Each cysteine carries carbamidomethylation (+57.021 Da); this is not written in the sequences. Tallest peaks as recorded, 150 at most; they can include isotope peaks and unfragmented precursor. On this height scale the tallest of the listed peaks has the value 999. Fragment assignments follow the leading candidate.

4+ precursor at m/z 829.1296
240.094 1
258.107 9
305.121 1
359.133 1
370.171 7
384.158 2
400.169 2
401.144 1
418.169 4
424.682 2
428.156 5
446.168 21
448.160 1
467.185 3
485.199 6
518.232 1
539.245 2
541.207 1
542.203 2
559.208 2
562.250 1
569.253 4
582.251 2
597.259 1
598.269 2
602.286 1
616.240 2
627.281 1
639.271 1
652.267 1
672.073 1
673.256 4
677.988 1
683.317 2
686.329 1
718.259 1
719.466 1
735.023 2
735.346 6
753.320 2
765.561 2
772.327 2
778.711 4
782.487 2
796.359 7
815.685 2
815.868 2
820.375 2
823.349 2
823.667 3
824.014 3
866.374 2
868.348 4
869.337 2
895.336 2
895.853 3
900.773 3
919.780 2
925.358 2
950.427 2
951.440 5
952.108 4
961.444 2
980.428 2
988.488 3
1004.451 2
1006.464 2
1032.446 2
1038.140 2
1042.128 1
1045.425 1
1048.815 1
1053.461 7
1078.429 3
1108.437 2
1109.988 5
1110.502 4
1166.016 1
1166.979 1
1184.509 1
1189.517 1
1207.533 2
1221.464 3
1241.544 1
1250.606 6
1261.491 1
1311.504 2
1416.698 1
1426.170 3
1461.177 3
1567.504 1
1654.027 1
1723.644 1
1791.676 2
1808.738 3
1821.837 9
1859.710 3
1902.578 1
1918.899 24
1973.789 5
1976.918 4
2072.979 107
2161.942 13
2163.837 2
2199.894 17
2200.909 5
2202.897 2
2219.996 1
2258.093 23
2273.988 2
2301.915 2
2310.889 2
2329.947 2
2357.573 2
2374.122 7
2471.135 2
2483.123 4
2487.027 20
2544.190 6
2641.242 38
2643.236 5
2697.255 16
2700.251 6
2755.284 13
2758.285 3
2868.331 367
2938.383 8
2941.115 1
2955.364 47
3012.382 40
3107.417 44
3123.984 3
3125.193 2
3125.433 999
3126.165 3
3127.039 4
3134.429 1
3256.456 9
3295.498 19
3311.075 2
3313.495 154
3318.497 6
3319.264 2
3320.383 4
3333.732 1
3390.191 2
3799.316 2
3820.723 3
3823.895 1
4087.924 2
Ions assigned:
258.107,internal GSP(ox)
428.156,b5-H2O
446.168,b5
541.207,b6-H2O
616.240,b7
673.256,b8
823.349,b19-NH3^2+
866.374,b20-H2O^2+
951.440,y20-NH3^2+
1032.446,b23^2+
1821.837,y19
1918.899,y20
2072.979,y22
2258.093,y24
2544.190,y27
2641.242,y28
2755.284,y30
2868.331,y31
2955.364,y32
3012.382,y33
3256.456,y35
3313.495,precursor
Possible peptides:
  GM(ox)PGSP(ox)GGPGNDGKPGPP(ox)GSQGESGRP(ox)GPPGPSGP(ox)R | 0.05
  GM(ox)PGSP(ox)GGPGNDGKPGPP(ox)GSQGESGRPGPP(ox)GPSGP(ox)R | 0.05
  GM(ox)PGSP(ox)GGPGNDGKPGPP(ox)GSQGESGRP(ox)GPPGP(ox)SGPR | 0.05
  GM(ox)PGSP(ox)GGPGNDGKPGPP(ox)GSQGESGRPGPP(ox)GP(ox)SGPR | 0.05
  none of these | 0.80
The site of the modification is ambiguous.
Precursor neutral mass: 3312.489 Da

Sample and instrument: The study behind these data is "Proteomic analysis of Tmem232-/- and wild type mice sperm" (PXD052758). The analysed material came from Mus musculus. Experimental condition: material: sperm from caudal epididymis; time: 8 weeks old; multiplexed genotypes: Tmem232 knockout and wild type. Proteins were digested with trypsin. Instrument of acquisition: timsTOF Pro. The peak lists were processed by MaxQuant, which moves fragments of known charge to their 1+ m/z.